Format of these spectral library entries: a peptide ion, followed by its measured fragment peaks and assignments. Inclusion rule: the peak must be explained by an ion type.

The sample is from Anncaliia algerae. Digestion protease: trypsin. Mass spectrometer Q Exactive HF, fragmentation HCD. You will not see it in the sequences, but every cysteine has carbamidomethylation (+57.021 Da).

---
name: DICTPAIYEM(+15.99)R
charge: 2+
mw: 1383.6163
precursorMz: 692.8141
ms2:
  1156.523: 756  # y9
  895.432: 4815  # y7
  831.435: 8488  # y7-64
  734.384: 837  # y6-64
  727.349: 897  # y5
  614.266: 1833  # y4
  550.260: 1200  # y4-64
  448.221: 986  # y7^2+
  389.148: 1372  # b3
  322.157: 1093  # y2
  258.156: 1207  # y2-64
  229.118: 3078  # b2
  201.123: 10000  # a2
  175.119: 2017  # y1
  136.075: 3459  # imm(Y)
  133.043: 4248  # imm(C(cam))
Probability: 99%